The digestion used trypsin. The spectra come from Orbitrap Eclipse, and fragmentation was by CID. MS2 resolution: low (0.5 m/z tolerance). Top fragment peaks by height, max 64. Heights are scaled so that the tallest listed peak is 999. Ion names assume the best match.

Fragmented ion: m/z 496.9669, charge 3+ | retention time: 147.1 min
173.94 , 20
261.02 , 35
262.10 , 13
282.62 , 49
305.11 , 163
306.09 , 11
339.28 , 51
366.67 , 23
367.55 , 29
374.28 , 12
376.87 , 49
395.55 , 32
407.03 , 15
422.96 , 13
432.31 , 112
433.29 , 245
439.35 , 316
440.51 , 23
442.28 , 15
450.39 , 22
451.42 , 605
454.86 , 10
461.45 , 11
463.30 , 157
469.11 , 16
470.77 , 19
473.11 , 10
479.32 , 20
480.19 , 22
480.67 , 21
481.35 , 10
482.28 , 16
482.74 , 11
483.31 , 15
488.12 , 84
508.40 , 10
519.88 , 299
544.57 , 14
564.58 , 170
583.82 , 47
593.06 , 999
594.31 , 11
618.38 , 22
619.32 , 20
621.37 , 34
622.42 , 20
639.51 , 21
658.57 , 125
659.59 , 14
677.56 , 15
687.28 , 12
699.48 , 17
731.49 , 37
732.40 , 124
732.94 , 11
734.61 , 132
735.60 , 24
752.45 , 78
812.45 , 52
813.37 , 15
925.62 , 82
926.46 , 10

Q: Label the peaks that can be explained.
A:
451.42 y1 +K[TMTpro]
564.58 y2 +L
339.28 y3(2+) +L
593.06 y8(2+)
658.57 y9(2+) +M
305.11 b2 +[Acetyl]-MM
812.45 b7
925.62 b8 +L
463.30 b8(2+)
519.88 b9(2+) +L
433.29 y1-H2O
813.37 b7 M+1
926.46 b8 M+1

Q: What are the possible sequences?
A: [Acetyl]-MMPTPVILLK[TMTpro] - 99%

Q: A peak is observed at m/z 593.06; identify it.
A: mz=593.06; ion=y8(2+); description=the last 8 residues (PTPVILLK), charge 2+

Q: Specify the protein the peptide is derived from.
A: T-complex protein 1 subunit eta (Cct7, P80313), residues 1 to 10.